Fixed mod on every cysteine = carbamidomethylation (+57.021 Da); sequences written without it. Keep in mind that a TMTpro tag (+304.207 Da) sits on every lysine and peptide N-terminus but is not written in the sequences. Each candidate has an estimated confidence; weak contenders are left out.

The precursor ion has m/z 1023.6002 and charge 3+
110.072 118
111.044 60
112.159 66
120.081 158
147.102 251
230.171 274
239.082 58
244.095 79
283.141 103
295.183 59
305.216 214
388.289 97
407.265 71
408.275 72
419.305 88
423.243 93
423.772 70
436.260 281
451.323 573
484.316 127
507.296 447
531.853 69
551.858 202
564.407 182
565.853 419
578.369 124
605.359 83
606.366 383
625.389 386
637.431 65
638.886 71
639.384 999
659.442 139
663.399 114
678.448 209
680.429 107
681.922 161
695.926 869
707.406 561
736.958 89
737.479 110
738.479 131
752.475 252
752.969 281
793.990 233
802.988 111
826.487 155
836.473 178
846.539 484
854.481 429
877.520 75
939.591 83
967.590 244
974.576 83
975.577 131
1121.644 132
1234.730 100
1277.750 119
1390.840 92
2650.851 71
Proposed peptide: KVMYFLITFGEGVEPANLK (confidence 99%)
Bond coverage: 11 of 18; Protein match: Olfactory marker protein (Omp, Q64288); Position in protein: 137-155; Protein's organism: Mus musculus; Neutral mass: 3067.779 Da; Order taken from the database: K1-M3, F9-V13, P15-A16
Matched peaks: 451.323 [y1], 564.407 [y2], 678.448 [y3], 846.539 [y5], 423.772 [y5++], 975.577 [y6], 484.316 [b3++], 565.853 [b4++], 1277.750 [b5], 639.384 [b5++], 1390.840 [b6], 695.926 [b6++], 752.475 [b7++], 802.988 [b8++], 793.990 [b8-H2O++], 244.095 [GEG internal], 283.141 [PAN internal], 120.081 [imm F], 305.216 [tag ion]

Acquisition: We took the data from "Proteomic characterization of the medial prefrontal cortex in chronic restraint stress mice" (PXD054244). Sample organism: Mus musculus. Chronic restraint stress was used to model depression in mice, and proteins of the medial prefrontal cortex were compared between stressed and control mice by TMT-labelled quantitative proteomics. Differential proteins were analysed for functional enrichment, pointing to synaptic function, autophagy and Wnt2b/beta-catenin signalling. The sample: material: medial prefrontal cortex. Cleavage enzyme: trypsin. What were the spectra measured on? Orbitrap Fusion Lumos.